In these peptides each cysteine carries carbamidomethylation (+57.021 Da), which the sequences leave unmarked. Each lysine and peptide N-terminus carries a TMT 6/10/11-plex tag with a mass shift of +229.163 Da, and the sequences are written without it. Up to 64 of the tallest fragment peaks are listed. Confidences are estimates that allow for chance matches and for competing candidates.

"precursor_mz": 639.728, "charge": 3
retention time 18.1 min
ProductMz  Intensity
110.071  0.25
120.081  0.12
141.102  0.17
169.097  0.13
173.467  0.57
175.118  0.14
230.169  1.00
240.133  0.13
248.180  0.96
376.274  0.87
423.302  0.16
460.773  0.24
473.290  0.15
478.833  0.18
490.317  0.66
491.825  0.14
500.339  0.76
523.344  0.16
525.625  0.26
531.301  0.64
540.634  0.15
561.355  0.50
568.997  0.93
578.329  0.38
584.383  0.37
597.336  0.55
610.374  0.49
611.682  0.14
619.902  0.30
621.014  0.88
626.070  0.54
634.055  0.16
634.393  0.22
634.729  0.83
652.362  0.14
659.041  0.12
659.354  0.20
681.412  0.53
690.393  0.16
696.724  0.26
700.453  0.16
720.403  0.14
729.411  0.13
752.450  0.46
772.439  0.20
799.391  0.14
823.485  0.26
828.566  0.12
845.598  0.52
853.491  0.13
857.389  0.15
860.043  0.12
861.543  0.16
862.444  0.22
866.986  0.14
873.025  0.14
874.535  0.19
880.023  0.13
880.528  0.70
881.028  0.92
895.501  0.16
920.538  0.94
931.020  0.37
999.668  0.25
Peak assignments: {"intact tag": 230.169, "y1": 376.274, "p-NH3(3+) M+1": 634.393, "p-NH3(3+)": 634.055, "b6": 729.411}
Candidate peptides:
* SAAAQAVENIKK (60%)
* other (40%)

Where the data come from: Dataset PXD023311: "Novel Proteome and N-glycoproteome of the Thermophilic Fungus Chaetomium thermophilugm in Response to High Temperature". The sample was prepared from Thermochaetoides thermophila. The sample: strain: CGMCC 3.17990; material: mycelium; medium: CCM medium; time: 3 days growth; temperature: 30, 50 and 55 °C mixed in one TMT set; fraction: 14. Enzyme: trypsin. Instrument = Q Exactive Plus; fragmentation = HCD.